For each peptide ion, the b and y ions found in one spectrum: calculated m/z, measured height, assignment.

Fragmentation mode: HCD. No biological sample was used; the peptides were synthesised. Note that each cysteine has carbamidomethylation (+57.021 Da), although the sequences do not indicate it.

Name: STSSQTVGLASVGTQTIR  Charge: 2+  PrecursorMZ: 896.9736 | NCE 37
[175.119,18] = y1
[189.087,11] = b2
[276.119,2] = b3
[288.203,5] = y2
[363.151,2] = b4
[389.251,5] = y3
[491.210,2] = b5
[517.309,4] = y4
[592.257,3] = b6
[618.357,5] = y5
[675.378,28] = y6
[774.447,12] = y7
[861.479,36] = y8
[932.516,47] = y9
[1045.600,16] = y10
[1102.621,100] = y11
[1201.690,31] = y12
[1302.738,23] = y13
[1430.796,3] = y14
[1517.828,1] = y15

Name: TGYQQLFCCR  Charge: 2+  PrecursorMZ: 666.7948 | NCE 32
[159.076,8] = b2
[175.119,11] = y1
[322.140,18] = b3
[335.150,17] = y2
[450.198,12] = b4
[495.180,50] = y3
[506.229,2] = y7^2+
[578.257,7] = b5
[642.249,100] = y4
[691.341,2] = b6
[755.333,85] = y5
[883.391,91] = y6
[1011.450,44] = y7
[1174.513,6] = y8
[1231.535,4] = y9

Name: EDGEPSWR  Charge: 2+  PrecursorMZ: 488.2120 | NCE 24
[175.119,2] = y1
[245.077,4] = b2
[273.145,21] = y4^2+
[302.098,4] = b3
[361.198,3] = y2
[431.141,4] = b4
[448.230,5] = y3
[545.283,100] = y4
[674.326,2] = y5
[731.347,12] = y6
[846.374,2] = y7

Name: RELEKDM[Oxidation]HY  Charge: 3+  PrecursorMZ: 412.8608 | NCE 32
[182.081,48] = y1
[286.151,74] = b2
[319.140,53] = y2
[328.690,3] = b5^2+
[355.152,6] = y5^2+
[386.203,30] = b6^2+
[399.235,100] = b3
[459.721,4] = b7^2+
[466.175,15] = y3
[528.278,96] = b4
[581.202,21] = y4
[656.373,9] = b5
[709.297,10] = y5
[771.400,15] = b6
[838.340,2] = y6

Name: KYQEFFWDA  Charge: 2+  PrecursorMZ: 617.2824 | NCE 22
[205.082,68] = y2
[292.166,3] = b2
[348.671,1] = b5^2+
[391.161,27] = y3
[420.224,16] = b3
[422.205,1] = b6^2+
[515.245,15] = b7^2+
[538.230,12] = y4
[549.267,15] = b4
[572.759,19] = b8^2+
[685.298,5] = y5
[696.335,38] = b5
[814.341,4] = y6
[843.404,100] = b6
[942.399,2] = y7
[1029.483,77] = b7
[1144.510,15] = b8

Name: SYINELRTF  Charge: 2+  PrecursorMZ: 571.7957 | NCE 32
[166.086,3] = y1
[251.103,39] = b2
[267.134,4] = y2
[364.187,3] = b3
[423.235,11] = y3
[536.319,28] = y4
[607.272,1] = b5
[665.362,21] = y5
[779.405,100] = y6
[876.457,5] = b7
[892.489,67] = y7

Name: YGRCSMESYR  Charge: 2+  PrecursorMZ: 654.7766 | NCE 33
[175.119,100] = y1
[221.092,13] = b2
[338.182,14] = y2
[377.193,20] = b3
[425.214,77] = y3
[537.224,11] = b4
[554.257,22] = y4
[573.245,12] = y9^2+
[685.297,21] = y5
[755.296,19] = b6
[772.329,43] = y6
[884.339,84] = b7
[932.360,74] = y7
[971.371,32] = b8
[1134.434,30] = b9

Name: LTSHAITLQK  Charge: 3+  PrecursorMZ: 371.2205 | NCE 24
[147.113,13] = y1
[215.139,6] = b2
[220.119,2] = b4^2+
[255.637,2] = b5^2+
[275.171,7] = y2
[362.703,1] = b7^2+
[388.255,6] = y3
[405.745,62] = y7^2+
[439.230,2] = b4
[449.261,37] = y8^2+
[489.303,20] = y4
[499.785,100] = y9^2+
[510.267,12] = b5
[602.387,14] = y5
[623.351,3] = b6
[673.424,30] = y6
[724.399,5] = b7
[810.483,6] = y7

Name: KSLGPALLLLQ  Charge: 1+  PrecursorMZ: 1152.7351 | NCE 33
[147.076,8] = y1
[216.134,2] = b2
[260.160,11] = y2
[329.218,6] = b3
[373.245,3] = y3
[386.240,6] = b4
[483.293,3] = b5
[486.329,3] = y4
[554.330,28] = b6
[599.413,3] = y5
[667.414,69] = b7
[767.503,13] = y7
[780.498,95] = b8
[824.524,8] = y8
[893.582,100] = b9
[937.608,4] = y9
[1006.666,77] = b10
[1024.640,4] = y10

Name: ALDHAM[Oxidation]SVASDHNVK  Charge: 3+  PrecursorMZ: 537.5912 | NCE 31
[147.113,10] = y1
[185.128,11] = b2
[246.181,3] = y2
[249.145,8] = y4^2+
[300.155,2] = b3
[306.659,2] = y5^2+
[328.147,7] = b6^2+
[350.175,14] = y6^2+
[360.224,11] = y3
[371.663,14] = b7^2+
[385.693,21] = y7^2+
[421.197,4] = b8^2+
[435.227,2] = y8^2+
[437.214,6] = b4
[478.743,2] = y9^2+
[497.283,26] = y4
[508.251,10] = b5
[587.780,4] = y11^2+
[612.310,14] = y5
[626.275,5] = b12^2+
[655.287,22] = b6
[656.309,13] = y12^2+
[683.296,9] = b13^2+
[699.342,52] = y6
[713.823,18] = y13^2+
[732.830,3] = b14^2+
[742.319,45] = b7
[770.379,100] = y7
[841.387,10] = b8
[869.448,6] = y8
[912.424,2] = b9
[956.480,7] = y9
[1174.552,3] = y11

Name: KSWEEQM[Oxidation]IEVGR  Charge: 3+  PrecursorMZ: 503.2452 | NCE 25
[175.119,4] = y1
[216.134,3] = b2
[232.140,13] = y2
[287.171,5] = y5^2+
[331.209,42] = y3
[360.689,13] = y6^2+
[394.682,17] = b6^2+
[402.214,5] = b3
[424.718,6] = y7^2+
[460.251,100] = y4
[468.200,60] = b7^2+
[489.240,3] = y8^2+
[524.742,3] = b8^2+
[531.256,10] = b4
[573.336,62] = y5
[589.263,4] = b9^2+
[646.801,2] = y10^2+
[660.299,14] = b5
[720.371,15] = y6
[788.357,32] = b6
[935.393,24] = b7
[1048.477,3] = b8